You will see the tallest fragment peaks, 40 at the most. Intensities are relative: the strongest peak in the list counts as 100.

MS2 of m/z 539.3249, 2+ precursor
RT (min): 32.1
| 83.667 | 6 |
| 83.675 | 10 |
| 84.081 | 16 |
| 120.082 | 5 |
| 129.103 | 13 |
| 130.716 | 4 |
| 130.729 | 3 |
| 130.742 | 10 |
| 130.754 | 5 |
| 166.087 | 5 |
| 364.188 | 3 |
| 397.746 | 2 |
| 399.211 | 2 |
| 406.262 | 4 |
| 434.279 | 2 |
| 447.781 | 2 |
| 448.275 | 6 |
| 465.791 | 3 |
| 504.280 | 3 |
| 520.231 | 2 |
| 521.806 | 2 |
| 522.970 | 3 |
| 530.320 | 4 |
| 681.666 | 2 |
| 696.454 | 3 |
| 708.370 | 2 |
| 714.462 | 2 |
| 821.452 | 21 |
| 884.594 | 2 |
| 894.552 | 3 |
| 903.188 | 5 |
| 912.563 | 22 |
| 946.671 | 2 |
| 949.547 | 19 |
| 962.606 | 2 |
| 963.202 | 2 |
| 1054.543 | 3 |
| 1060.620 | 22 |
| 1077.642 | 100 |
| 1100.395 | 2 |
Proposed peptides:
#1 KKIRTSPTF	firm, 99%
Modifications: none | Chemical formula: C49H84N14O13 | Calculated mass: 1076.6342 Da | Precursor mass error: +0.9 ppm | Protein match: Large ribosomal subunit protein uL23 (RPL23A, P62750) | Protein's organism: Homo sapiens
Assignments: 84.081 is imm K-NH3 | 120.082 is imm F | 166.087 is y1+ | 364.188 is y3+ | 397.746 is b7-NH3++ | 406.262 is b7++ | 447.781 is b8-H2O++ | 448.275 is b8-NH3++ | 530.320 is prec-H2O++ | 696.454 is b6-H2O+ | 708.370 is y6+ | 714.462 is b6+ | 821.452 is y7+ | 894.552 is b8-H2O+ | 912.563 is b8+ | 949.547 is y8+ | 1077.642 is prec+

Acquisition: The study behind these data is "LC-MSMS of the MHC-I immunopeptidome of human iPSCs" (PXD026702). This one is from Homo sapiens. The peptides were measured without protease digestion. The spectra were recorded on Q Exactive HF.